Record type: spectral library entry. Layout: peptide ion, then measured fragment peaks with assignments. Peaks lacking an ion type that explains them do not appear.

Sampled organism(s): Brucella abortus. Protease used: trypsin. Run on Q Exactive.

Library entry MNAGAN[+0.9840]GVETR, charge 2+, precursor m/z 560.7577
158.093	40	y1-NH3
175.120	100	y1
186.088	11	NA internal
229.065	26	b2-NH3
246.091	78	b2
276.168	43	y2
317.128	13	b3
357.124	9	b4-NH3
405.211	9	y3
676.329	96	y6
747.364	33	y7
804.388	90	y8
875.422	77	y9
989.464	27	y10
Est. probability: 90%

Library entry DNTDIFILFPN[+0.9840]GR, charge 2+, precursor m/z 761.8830
175.118	8	y1
230.077	38	b2
232.141	100	y2
331.125	8	b3
347.167	33	y3
428.141	14	b4-H2O
444.220	77	y4
446.152	33	b4
591.288	39	y5
704.377	59	y6
817.453	50	y7
964.532	87	y8
1077.609	14	y9
Est. probability: 99%